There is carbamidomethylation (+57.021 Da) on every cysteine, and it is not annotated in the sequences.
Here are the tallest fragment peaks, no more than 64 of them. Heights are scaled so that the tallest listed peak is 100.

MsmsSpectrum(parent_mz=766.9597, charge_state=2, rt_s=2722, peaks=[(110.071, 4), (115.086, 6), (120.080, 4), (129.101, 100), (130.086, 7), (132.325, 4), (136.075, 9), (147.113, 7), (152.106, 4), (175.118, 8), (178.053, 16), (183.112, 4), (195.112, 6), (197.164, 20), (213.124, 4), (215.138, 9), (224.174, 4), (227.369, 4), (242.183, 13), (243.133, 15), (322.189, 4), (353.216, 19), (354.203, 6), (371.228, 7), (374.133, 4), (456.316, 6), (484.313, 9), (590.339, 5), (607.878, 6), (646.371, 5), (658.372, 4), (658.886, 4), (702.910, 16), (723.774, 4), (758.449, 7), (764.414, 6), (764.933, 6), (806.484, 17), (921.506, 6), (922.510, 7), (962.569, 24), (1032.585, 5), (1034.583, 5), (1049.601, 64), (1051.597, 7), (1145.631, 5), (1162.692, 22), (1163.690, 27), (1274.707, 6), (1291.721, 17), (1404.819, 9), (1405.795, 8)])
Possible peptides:
1. KLEISGVGYRVLAK (confidence 0.99)
Chemical formula: C70H121N19O19
Calculated mass: 1531.9086 Da
Bond coverage: 7 of 13
Taxon: Streptomyces coelicolor
Measured neutral mass: 1531.905 Da
Stretches of unproven order: G6-V7, G8-A13
Fragment annotation: y1-H2O 129.101 | y10 1049.601 | y11 13C 1163.690 | y9 962.569 | y11 1162.692 | b3-H2O 353.216 | y12 1291.721 | y7 806.484 | y13++ 702.910 | LE internal 243.133 | b2 242.183 | imm Y 136.075 | y13 1404.819 | LE-CO internal 215.138 | b4 484.313 | y1 147.113 | prec-NH3++ 758.449 | b3 371.228 | y1-NH3 130.086 | y12-NH3 1274.707 | b3-NH3 354.203 | a4 456.316 | y12++ 646.371 | y10-NH3 1032.585 | b2-H2O 224.174

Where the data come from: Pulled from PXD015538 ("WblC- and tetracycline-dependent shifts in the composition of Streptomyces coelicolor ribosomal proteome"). The sample is from Streptomyces coelicolor A3(2). Sample conditions: strain: A3(2); material: 70S ribosome fraction; genotype: wild type; treatment: untreated. Peptides were produced with trypsin as the protease. Precursors were fragmented using HCD; instrument: Q Exactive.